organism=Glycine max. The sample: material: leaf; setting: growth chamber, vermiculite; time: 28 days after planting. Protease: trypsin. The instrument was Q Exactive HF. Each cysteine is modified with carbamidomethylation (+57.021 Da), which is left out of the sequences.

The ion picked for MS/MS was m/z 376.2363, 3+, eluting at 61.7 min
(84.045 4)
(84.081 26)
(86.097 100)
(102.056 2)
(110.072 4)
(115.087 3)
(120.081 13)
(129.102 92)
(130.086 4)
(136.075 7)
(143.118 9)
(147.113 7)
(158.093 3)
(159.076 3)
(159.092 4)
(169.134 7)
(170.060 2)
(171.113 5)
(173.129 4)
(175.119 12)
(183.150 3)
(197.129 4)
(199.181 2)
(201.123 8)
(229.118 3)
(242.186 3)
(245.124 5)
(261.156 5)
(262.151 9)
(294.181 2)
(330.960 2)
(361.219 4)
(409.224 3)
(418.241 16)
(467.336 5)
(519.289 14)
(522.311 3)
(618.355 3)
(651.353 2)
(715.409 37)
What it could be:
1) LGLKPVTGVSR | 99%
Chemical formula: C50H91N15O14
Mass error: +0.1 ppm
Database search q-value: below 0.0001
Measured neutral mass: 1125.687 Da
Matched peaks: 84.081 K-NH3 immonium | 86.097 L/I immonium | 143.118 a2 | 158.093 y1-NH3 | 159.076 TG internal | 169.134 PV-CO internal | 171.113 b2 | 173.129 VT-CO internal | 175.119 y1 | 197.129 PV internal | 201.123 VT internal | 242.186 LK internal | 245.124 y2-NH3 | 262.151 y2 | 361.219 y3 | 418.241 y4 | 519.289 y5 | 618.355 y6 | 715.409 y7